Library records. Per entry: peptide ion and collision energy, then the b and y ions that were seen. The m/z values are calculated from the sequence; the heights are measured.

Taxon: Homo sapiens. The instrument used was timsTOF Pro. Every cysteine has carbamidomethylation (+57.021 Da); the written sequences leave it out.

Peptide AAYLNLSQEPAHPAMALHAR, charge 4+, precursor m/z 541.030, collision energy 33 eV
<pre>
	picco 383.215 int. 42 "y3"
	picco 496.299 int. 50 "y4"
	picco 502.266 int. 82 "y9++"
	picco 567.336 int. 33 "y5"
	picco 586.311 int. 88 "y11++"
	picco 650.833 int. 93 "y12++"
	picco 698.377 int. 28 "y6"
	picco 758.378 int. 100 "y14++"
	picco 769.414 int. 33 "y7"
	picco 866.466 int. 48 "y8"
	picco 1003.525 int. 58 "y9"
	picco 1087.542 int. 34 "b10"
	picco 1171.615 int. 23 "y11"
</pre>

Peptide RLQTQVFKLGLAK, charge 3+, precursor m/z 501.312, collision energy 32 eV
<pre>
	picco 388.255 int. 59 "y4"
	picco 398.251 int. 29 "b3"
	picco 499.299 int. 77 "b4"
	picco 501.340 int. 13 "y5"
	picco 557.840 int. 59 "b9++"
	picco 586.351 int. 44 "b10++"
	picco 627.357 int. 53 "b5"
	picco 629.434 int. 100 "y6"
	picco 726.426 int. 68 "b6"
	picco 776.503 int. 50 "y7"
	picco 873.494 int. 54 "b7"
	picco 875.571 int. 75 "y8"
	picco 1001.589 int. 6 "b8"
</pre>

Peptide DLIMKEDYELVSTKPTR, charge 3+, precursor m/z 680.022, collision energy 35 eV
<pre>
	picco 342.202 int. 47 "b3"
	picco 373.219 int. 5 "y3"
	picco 473.243 int. 31 "b4"
	picco 501.314 int. 35 "y4"
	picco 515.798 int. 100 "y9++"
	picco 602.362 int. 67 "y5"
	picco 689.394 int. 34 "y6"
	picco 719.365 int. 53 "y12++"
	picco 783.412 int. 23 "y13++"
	picco 788.462 int. 24 "y7"
	picco 845.407 int. 46 "b7"
	picco 905.474 int. 43 "y15++"
	picco 1008.471 int. 36 "b8"
	picco 1137.513 int. 37 "b9"
	picco 1193.652 int. 5 "y10"
	picco 1250.597 int. 18 "b10"
</pre>

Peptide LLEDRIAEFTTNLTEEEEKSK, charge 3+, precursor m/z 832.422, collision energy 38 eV
<pre>
	picco 234.145 int. 67 "y2"
	picco 362.240 int. 52 "y3"
	picco 470.759 int. 77 "b8++"
	picco 594.817 int. 40 "b10++"
	picco 620.325 int. 49 "y5"
	picco 749.368 int. 42 "y6"
	picco 778.378 int. 65 "y13++"
	picco 878.410 int. 22 "y7"
	picco 878.418 int. 79 "y15++"
	picco 940.510 int. 29 "b8"
	picco 1013.010 int. 100 "y17++"
	picco 1087.578 int. 26 "b9"
	picco 1092.542 int. 36 "y9"
	picco 1206.585 int. 27 "y10"
	picco 1403.717 int. 34 "b12"
</pre>

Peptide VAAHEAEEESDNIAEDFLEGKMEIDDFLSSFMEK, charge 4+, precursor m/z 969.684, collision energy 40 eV
<pre>
	picco 407.196 int. 100 "y3"
	picco 554.264 int. 88 "y4"
	picco 698.305 int. 70 "b13++"
	picco 728.328 int. 36 "y6"
	picco 1168.475 int. 51 "b11"
	picco 1273.055 int. 50 "b23++"
</pre>

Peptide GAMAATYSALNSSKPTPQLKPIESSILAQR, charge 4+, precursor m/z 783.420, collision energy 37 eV
<pre>
	picco 303.178 int. 60 "y2"
	picco 331.143 int. 94 "b4"
	picco 487.299 int. 44 "y4"
	picco 503.228 int. 100 "b6"
	picco 557.317 int. 46 "y10++"
	picco 666.292 int. 31 "b7"
	picco 677.906 int. 80 "y12++"
	picco 774.447 int. 47 "y7"
	picco 790.462 int. 80 "y14++"
	picco 903.489 int. 36 "y8"
	picco 997.076 int. 17 "y18++"
	picco 1040.592 int. 75 "y19++"
	picco 1113.626 int. 81 "y10"
</pre>

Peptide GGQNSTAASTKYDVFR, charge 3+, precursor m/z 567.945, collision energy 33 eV
<pre>
	picco 357.152 int. 60 "b4"
	picco 421.256 int. 56 "y3"
	picco 444.184 int. 35 "b5"
	picco 508.264 int. 100 "y8++"
	picco 536.283 int. 32 "y4"
	picco 543.783 int. 48 "y9++"
	picco 579.301 int. 89 "y10++"
	picco 629.825 int. 25 "y11++"
	picco 673.341 int. 54 "y12++"
	picco 699.346 int. 42 "y5"
	picco 730.362 int. 34 "y13++"
	picco 827.441 int. 45 "y6"
	picco 928.489 int. 31 "y7"
	picco 1015.521 int. 59 "y8"
	picco 1086.558 int. 28 "y9"
	picco 1157.595 int. 49 "y10"
</pre>

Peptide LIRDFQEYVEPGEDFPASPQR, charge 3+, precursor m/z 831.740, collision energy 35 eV
<pre>
	picco 328.180 int. 4 "y6++"
	picco 387.219 int. 73 "b6++"
	picco 400.230 int. 35 "y3"
	picco 487.262 int. 17 "y4"
	picco 498.303 int. 18 "b4"
	picco 533.272 int. 56 "b8++"
	picco 558.299 int. 32 "y5"
	picco 582.806 int. 48 "b9++"
	picco 600.786 int. 65 "y11++"
	picco 647.327 int. 43 "b10++"
	picco 655.352 int. 28 "y6"
	picco 665.307 int. 100 "y12++"
	picco 773.430 int. 33 "b6"
	picco 802.421 int. 17 "y7"
	picco 902.473 int. 41 "b7"
	picco 917.448 int. 32 "y8"
	picco 998.458 int. 4 "y17++"
	picco 1047.494 int. 25 "b18++"
	picco 1065.536 int. 19 "b8"
	picco 1103.512 int. 14 "y10"
	picco 1134.022 int. 4 "y19++"
	picco 1164.605 int. 19 "b9"
	picco 1200.564 int. 28 "y11"
	picco 1293.647 int. 4 "b10"
	picco 1329.607 int. 25 "y12"
</pre>

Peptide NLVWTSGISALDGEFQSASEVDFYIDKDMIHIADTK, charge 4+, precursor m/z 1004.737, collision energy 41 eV
<pre>
	picco 327.203 int. 48 "b3"
	picco 547.309 int. 60 "y5"
	picco 855.432 int. 83 "y14++"
	picco 958.499 int. 38 "b9"
	picco 1029.536 int. 62 "b10"
	picco 1070.517 int. 71 "y18++"
	picco 1106.036 int. 85 "y19++"
	picco 1149.552 int. 100 "y20++"
	picco 1213.581 int. 34 "y21++"
	picco 1287.115 int. 40 "y22++"
	picco 1399.725 int. 21 "y12"
</pre>

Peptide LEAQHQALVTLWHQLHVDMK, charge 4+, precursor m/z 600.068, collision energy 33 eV
<pre>
	picco 393.180 int. 64 "y3"
	picco 492.249 int. 38 "y4"
	picco 504.258 int. 79 "y8++"
	picco 579.289 int. 9 "b5"
	picco 597.298 int. 90 "y9++"
	picco 629.308 int. 100 "y5"
	picco 704.364 int. 75 "y11++"
	picco 707.347 int. 44 "b6"
	picco 742.392 int. 64 "y6"
	picco 753.898 int. 80 "y12++"
	picco 778.384 int. 79 "b7"
	picco 810.440 int. 51 "y13++"
	picco 870.450 int. 65 "y7"
	picco 891.468 int. 43 "b8"
	picco 909.988 int. 56 "y15++"
	picco 978.517 int. 55 "y16++"
	picco 1007.509 int. 51 "y8"
</pre>

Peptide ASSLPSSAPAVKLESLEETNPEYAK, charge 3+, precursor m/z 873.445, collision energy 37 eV
<pre>
	picco 246.108 int. 19 "b3"
	picco 605.346 int. 91 "b13++"
	picco 607.309 int. 49 "y5"
	picco 701.346 int. 73 "b8"
	picco 721.352 int. 92 "y6"
	picco 959.494 int. 100 "y17++"
	picco 968.505 int. 98 "b11"
	picco 995.012 int. 76 "y18++"
	picco 1038.528 int. 52 "y19++"
	picco 1130.571 int. 75 "y21++"
	picco 1187.113 int. 34 "y22++"
	picco 1230.629 int. 83 "y23++"
</pre>

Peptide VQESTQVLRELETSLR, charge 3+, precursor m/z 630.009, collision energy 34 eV
<pre>
	picco 375.235 int. 38 "y3"
	picco 476.283 int. 84 "y4"
	picco 605.325 int. 64 "y5"
	picco 608.356 int. 69 "y10++"
	picco 672.386 int. 73 "y11++"
	picco 718.409 int. 100 "y6"
	picco 722.910 int. 72 "y12++"
	picco 766.426 int. 73 "y13++"
	picco 830.947 int. 84 "y14++"
	picco 894.976 int. 75 "y15++"
	picco 1444.812 int. 8 "y12"
</pre>